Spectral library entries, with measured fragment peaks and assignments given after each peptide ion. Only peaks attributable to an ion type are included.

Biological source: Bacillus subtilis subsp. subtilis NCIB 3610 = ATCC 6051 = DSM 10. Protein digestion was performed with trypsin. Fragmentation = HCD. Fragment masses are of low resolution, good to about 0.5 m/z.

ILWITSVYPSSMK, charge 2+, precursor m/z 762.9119
227.07 = 32 <b2>
278.21 = 5 <y2>
365.21 = 10 <y3>
413.21 = 46 <b3>
414.18 = 8 <b3 M+1>
452.16 = 7 <y4>
498.20 = 6 <a4>
526.22 = 5 <b4>
531.20 = 6 <y5-18>
549.13 = 79 <y5>
550.14 = 12 <y5 M+1>
694.29 = 5 <y6-18>
712.21 = 40 <y6>
713.25 = 10 <y6 M+1>
811.31 = 14 <y7>
812.30 = 5 <y7 M+1>
898.37 = 33 <y8>
899.39 = 8 <y8 M+1>
999.47 = 100 <y9>
1000.51 = 25 <y9 M+1>
1112.50 = 31 <y10>
1113.47 = 15 <y10 M+1>
Estimated probability: 0.99

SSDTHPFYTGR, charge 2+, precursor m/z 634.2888
232.22 = 3 <y2>
272.08 = 4 <b3-18>
290.15 = 3 <b3>
370.85 = 4 <y6^2>
373.12 = 2 <b4-18>
391.10 = 4 <b4>
439.35 = 7 <y7^2>
489.85 = 3 <y8^2>
496.27 = 6 <y4>
500.15 = 19 <a5>
510.17 = 8 <b5-18>
511.11 = 1 <b5-18 M+1>
528.16 = 10 <b5>
590.70 = 3 <y10^2>
643.17 = 7 <y5>
644.26 = 2 <y5 M+1>
723.23 = 4 <y6-17>
724.23 = 1 <y6-17 M+1>
740.28 = 100 <y6>
741.28 = 26 <y6 M+1>
877.29 = 7 <y7>
878.40 = 2 <y7 M+1>
978.38 = 2 <y8>
Estimated probability: 0.99

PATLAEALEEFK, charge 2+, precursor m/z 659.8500
252.16 = 47 <b3-18>
270.14 = 98 <b3>
277.12 = 11 <y2-17>
294.21 = 49 <y2>
355.21 = 23 <a4>
365.16 = 27 <b4-18>
383.21 = 27 <b4>
384.20 = 9 <b4 M+1>
405.10 = 20 <y3-18>
423.16 = 21 <y3>
426.19 = 11 <a5>
436.28 = 11 <b5-18>
454.18 = 14 <b5>
516.14 = 8 <y9-18^2>
552.14 = 27 <y4>
566.86 = 7 <y10-18^2>
583.24 = 10 <b6>
636.33 = 8 <b7-18>
650.92 = 50 <precursor-18^2>
654.35 = 13 <b7>
665.17 = 24 <y5>
736.27 = 43 <y6>
737.30 = 10 <y6 M+1>
847.40 = 7 <y7-18>
865.32 = 55 <y7>
866.39 = 17 <y7 M+1>
936.47 = 100 <y8>
937.50 = 42 <y8 M+1>
1049.50 = 38 <y9>
1050.52 = 19 <y9 M+1>
1150.53 = 72 <y10>
1151.59 = 45 <y10 M+1>
Estimated probability: 0.99

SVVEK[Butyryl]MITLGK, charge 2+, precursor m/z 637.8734
204.16 = 100 <y2>
286.14 = 22 <b3>
299.12 = 22 <y3-18>
317.21 = 28 <y3>
415.20 = 16 <b4>
418.15 = 39 <y4>
430.89 = 20 <y7^2>
495.23 = 16 <y8^2>
531.27 = 15 <y5>
544.90 = 68 <y9^2>
594.41 = 11 <y10^2>
628.94 = 37 <precursor-18^2>
662.22 = 16 <y6>
744.24 = 46 <b6>
745.35 = 13 <b6 M+1>
857.34 = 28 <b7>
860.46 = 20 <y7>
940.49 = 28 <b8-18>
958.44 = 13 <b8>
989.43 = 15 <y8>
1088.66 = 29 <y9>
Estimated probability: 0.90